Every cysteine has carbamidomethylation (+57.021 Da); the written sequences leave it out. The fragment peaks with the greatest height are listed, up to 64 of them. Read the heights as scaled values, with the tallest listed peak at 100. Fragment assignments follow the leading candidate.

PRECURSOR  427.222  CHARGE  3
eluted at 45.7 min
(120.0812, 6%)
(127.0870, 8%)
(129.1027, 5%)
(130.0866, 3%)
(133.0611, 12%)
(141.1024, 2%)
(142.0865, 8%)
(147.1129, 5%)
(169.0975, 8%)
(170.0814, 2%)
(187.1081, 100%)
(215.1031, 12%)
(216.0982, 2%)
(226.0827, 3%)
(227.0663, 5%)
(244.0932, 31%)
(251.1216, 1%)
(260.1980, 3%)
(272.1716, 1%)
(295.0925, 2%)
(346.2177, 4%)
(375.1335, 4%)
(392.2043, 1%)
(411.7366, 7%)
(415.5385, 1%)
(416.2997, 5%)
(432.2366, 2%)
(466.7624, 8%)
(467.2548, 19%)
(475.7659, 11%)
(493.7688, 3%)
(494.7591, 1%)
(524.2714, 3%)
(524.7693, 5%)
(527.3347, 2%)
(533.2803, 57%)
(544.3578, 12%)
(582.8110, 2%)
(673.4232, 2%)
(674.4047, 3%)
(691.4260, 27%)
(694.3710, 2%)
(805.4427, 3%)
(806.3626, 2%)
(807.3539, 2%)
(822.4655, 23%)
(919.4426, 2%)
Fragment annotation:
mz,ion
260.1980,y(2)
416.2997,y(3)
544.3578,y(4)
691.4260,y(5)
346.2177,y(5)^2
822.4655,y(6)
411.7366,y(6)^2
475.7659,y(7)^2
533.2803,y(8)^2
582.8110,y(9)^2
215.1031,b(2)
527.3347,y(4)-17
674.4047,y(5)-17
805.4427,y(6)-17
467.2548,y(7)-17^2
524.2714,y(8)-18^2
524.7693,y(8)-17^2
187.1081,a(2)
216.0982,internal DQ-28
244.0932,internal DQ
375.1335,internal DQM
432.2366,internal FQR
120.0812,imm F
Best hit: DVDQMFQRKL
Chance of being right: 0.99
Calculated mass: 1278.6391 Da | Share of listed intensity explained: 79% | Bonds covered: 8 of 9 | Taxon: Homo sapiens

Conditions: Species sampled: Homo sapiens. Fragmentation: HCD.